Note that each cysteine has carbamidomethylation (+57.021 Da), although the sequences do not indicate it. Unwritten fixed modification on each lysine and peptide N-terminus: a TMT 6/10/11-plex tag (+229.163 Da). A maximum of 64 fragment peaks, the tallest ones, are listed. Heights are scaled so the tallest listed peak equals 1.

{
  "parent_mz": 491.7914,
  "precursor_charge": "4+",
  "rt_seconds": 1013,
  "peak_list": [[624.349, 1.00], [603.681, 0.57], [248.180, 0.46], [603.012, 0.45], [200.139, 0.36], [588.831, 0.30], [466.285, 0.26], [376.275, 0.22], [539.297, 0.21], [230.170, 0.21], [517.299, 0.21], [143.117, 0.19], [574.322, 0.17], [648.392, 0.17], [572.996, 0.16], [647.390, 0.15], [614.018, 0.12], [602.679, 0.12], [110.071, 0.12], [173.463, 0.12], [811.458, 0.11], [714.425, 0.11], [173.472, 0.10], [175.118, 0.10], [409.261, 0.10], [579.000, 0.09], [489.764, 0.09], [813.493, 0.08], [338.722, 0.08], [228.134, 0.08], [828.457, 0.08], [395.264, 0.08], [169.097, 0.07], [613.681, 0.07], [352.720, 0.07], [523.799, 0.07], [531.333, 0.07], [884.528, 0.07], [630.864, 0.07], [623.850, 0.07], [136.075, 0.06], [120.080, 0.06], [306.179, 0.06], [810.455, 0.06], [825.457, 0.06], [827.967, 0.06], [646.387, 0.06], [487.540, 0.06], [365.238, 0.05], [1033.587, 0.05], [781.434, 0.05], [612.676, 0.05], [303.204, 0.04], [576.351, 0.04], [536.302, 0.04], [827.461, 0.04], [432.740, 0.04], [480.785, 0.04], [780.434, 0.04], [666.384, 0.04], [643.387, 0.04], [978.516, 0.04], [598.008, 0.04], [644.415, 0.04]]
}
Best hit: LTSIINTHHENVK - toss-up, 60%
Observed mass: 1963.136 Da
Interpreted peaks: immonium H 110.07, tag ion 230.17, y1 376.28, b3 531.33, b4 644.42

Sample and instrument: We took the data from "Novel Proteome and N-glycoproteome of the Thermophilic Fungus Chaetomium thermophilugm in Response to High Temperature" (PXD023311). This one is from Thermochaetoides thermophila. The sample: strain: CGMCC 3.17990; material: mycelium; medium: CCM medium; time: 3 days growth; temperature: 30, 50 and 55 °C mixed in one TMT set; fraction: 14. Digestion protease: trypsin. Recorded with HCD fragmentation (instrument: Q Exactive Plus).